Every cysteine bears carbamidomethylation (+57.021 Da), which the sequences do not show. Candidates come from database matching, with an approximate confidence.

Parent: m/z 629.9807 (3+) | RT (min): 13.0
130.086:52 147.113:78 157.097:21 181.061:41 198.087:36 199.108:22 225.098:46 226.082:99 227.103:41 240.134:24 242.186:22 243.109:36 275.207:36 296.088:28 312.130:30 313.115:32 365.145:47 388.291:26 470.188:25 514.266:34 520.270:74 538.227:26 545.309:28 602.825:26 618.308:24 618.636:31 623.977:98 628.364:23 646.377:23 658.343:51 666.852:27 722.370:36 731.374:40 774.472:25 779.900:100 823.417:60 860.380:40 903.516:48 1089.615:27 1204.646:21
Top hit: QNSPEQDSVEKEELKK
Probability correct: 99%
PTMs: none; Molecular formula: C78H130N22O32; Monoisotopic mass: 1886.9222 Da; Intensity explained: 80%; Protein: Lipoprotein NlpI (nlpI, B6ENE7); Location: 307-322; Observed mass: 1886.920 Da
Ion assignments:
mz,ion
779.900,y13^2
226.082,b2-17
623.977,p-18^3
147.113,y1
520.270,y13^3
823.417,y14^2
130.086,y1-17
658.343,y11-17^2
903.516,y7
225.098,b2-18
227.103,internal-PE
731.374,y12^2
275.207,y2
722.370,y12-18^2
243.109,b2
313.115,b3-17
312.130,b3-18
545.309,y9^2
666.852,y11^2
1089.615,y9
538.227,b5-18
602.825,y10^2
388.291,y3
470.188,internal-PEQD
774.472,y6
628.364,y5-18
646.377,y5
199.108,internal-PE-28
242.186,internal-LK
1204.646,y10

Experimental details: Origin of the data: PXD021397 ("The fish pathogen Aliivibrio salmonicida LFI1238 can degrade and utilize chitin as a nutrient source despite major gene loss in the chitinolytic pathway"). Sample: Aliivibrio salmonicida LFI1238. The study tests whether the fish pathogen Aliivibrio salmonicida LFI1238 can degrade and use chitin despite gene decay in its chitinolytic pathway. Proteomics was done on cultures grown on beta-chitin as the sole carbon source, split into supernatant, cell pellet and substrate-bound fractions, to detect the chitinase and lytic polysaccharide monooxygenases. Sample details: strain: LFI1238; medium: minimal medium with 1% beta-chitin as sole carbon source; time: mid-exponential phase. Proteins were proteolysed with trypsin. Instrument used: Q Exactive. Fragmentation used: HCD.